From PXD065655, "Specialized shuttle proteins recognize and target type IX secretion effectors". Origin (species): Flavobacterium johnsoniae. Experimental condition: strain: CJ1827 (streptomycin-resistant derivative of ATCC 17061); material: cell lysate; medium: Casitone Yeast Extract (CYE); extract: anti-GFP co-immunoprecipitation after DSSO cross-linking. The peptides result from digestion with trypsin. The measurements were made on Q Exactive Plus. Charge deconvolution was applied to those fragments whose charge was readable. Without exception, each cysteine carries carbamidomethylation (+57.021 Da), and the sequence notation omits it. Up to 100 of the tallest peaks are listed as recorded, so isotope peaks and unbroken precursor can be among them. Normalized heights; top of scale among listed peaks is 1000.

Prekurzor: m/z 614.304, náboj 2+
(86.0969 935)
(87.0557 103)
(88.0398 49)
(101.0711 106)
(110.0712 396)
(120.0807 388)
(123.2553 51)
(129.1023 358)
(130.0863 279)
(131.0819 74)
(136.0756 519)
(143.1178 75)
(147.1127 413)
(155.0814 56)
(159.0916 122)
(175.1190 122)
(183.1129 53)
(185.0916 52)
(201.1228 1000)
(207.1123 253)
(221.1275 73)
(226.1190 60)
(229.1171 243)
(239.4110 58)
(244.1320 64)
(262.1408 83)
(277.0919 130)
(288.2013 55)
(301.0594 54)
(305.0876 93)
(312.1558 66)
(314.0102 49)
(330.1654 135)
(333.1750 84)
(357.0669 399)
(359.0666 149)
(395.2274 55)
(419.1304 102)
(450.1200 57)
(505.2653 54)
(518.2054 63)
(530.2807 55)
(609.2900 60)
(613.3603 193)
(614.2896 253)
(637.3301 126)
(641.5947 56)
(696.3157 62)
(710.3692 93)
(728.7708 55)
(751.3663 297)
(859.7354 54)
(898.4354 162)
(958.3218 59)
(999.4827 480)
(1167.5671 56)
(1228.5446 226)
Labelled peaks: 147.1127 = y1, 395.2274 = y3, 637.3301 = y5, 751.3663 = y6, 898.4354 = y7, 999.4827 = y8, 229.1171 = b2, 330.1654 = b3, 129.1023 = y1-18, 130.0863 = y1-17, 505.2653 = y4-18, 312.1558 = b3-18, 88.0398 = a1, 201.1228 = a2, 86.0969 = Imm-L/I, 87.0557 = Imm-N, 101.0711 = Imm-Q, 120.0807 = Imm-F
Candidate: DITFNNQTFK (confidence 99%)
Mods: none; Formula: C55H82N14O18; Theoretical neutral mass: 1226.5932 Da; Matched intensity: 53%; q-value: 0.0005; Source protein: Thioredoxin-related protein (SAMN05444388_108105, A0A1M5RE31); Taxon: Flavobacterium johnsoniae; Observed mass: 1226.593 Da